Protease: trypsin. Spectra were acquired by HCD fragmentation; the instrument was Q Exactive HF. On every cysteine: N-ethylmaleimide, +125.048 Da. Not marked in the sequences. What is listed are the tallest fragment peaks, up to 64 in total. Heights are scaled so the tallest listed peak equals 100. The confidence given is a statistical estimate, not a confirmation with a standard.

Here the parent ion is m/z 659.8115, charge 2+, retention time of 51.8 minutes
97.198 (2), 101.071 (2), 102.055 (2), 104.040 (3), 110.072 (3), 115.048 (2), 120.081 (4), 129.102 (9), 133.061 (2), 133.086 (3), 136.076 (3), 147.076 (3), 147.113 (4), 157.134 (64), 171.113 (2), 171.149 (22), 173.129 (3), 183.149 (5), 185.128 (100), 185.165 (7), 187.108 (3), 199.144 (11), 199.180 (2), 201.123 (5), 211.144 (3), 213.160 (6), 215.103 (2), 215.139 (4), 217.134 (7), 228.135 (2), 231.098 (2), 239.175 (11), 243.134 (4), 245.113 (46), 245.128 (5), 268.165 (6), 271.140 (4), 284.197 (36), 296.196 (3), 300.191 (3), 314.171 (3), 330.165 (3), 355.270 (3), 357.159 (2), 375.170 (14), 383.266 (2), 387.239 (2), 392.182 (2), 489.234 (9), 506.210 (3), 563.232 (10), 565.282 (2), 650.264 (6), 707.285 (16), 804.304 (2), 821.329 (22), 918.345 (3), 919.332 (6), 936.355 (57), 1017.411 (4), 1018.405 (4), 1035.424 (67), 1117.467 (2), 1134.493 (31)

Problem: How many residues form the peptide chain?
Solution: The peptide is 12 residues long.

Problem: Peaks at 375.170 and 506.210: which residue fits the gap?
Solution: Here the gap is 131.040, a match for methionine (M) with its residue mass of 131.040.

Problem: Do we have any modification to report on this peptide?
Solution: No, there is none to report.

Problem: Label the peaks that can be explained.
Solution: 147.11 = y1 +K, 375.17 = y2 +C, 506.21 = y3 +M, 563.23 = y4 +G, 650.26 = y5 +S, 707.29 = y6 +G, 821.33 = y7 +N, 936.36 = y8 +D, 1035.42 = y9 +V, 1134.49 = y10 +V, 185.13 = b2 +AL, 284.20 = b3 +V, 383.27 = b4 +V, 129.10 = y1-H2O, 357.16 = y2-H2O, 804.30 = y7-NH3, 918.35 = y8-H2O, 919.33 = y8-NH3, 1017.41 = y9-H2O, 1018.41 = y9-NH3, 1117.47 = y10-NH3, 157.13 = a2, 355.27 = a4, 171.15 = int VV-CO, 185.17 = int LV-CO, 187.11 = int VD-CO, 199.14 = int VV, 213.16 = int LV, 215.10 = int VD, 314.17 = int VVD

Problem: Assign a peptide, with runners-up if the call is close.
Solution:
1. ALVVDNGSGMCK (almost certain)

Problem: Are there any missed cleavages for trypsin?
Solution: No missed cleavages.

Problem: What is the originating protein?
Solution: Actin-1 (act-1, P0DM41), residues 8 to 19 (shared; other genes: 3).

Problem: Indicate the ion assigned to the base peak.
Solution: The ion b2 gives the peak at m/z 185.128; it corresponds to the first 2 residues (AL), charge 1+.

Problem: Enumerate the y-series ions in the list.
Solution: y1, y2, y3, y4, y5, y6, y7, y8, y9 and y10.